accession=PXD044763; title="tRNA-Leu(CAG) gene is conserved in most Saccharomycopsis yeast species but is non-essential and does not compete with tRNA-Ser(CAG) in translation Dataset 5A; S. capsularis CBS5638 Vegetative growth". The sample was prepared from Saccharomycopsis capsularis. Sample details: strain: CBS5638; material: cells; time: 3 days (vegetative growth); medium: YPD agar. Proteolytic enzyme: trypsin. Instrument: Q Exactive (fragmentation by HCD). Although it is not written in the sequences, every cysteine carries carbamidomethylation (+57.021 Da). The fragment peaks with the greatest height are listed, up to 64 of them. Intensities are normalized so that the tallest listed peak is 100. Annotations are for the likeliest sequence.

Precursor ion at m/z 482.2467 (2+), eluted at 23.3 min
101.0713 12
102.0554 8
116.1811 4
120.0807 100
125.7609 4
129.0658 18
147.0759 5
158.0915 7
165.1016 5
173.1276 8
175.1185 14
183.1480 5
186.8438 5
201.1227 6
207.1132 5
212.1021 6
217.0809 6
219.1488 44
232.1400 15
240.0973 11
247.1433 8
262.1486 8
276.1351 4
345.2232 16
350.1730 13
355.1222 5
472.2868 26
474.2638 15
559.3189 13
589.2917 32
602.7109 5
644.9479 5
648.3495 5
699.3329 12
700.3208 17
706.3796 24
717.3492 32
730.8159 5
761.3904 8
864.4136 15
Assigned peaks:
| m/z | ion |
|---|---|
| 175.1185 | y1 |
| 232.1400 | y2 |
| 345.2232 | y3 |
| 474.2638 | y4 |
| 589.2917 | y5 |
| 717.3492 | y6 |
| 864.4136 | y7 |
| 247.1433 | b2 |
| 158.0915 | y1-NH3 |
| 699.3329 | y6-H2O |
| 700.3208 | y6-NH3 |
| 350.1730 | y6-H2O 2+ |
| 219.1488 | a2 |
| 276.1351 | internal FQ |
| 101.0713 | immonium Q |
| 102.0554 | immonium E |
| 120.0807 | immonium F |
Peptide: VFQDEIGR 99%
PTMs: none; Theoretical neutral mass: 962.4821 Da; Precursor mass error: -3.4 ppm; Intensity explained: 66%; Backbone bonds with an ion: 7 of 7; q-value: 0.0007; Protein match: Eukaryotic translation initiation factor 3 subunit I (TIF34, A0AAV5QF66); Location: 276-283; Neutral mass: 962.479 Da; Order taken from the database: none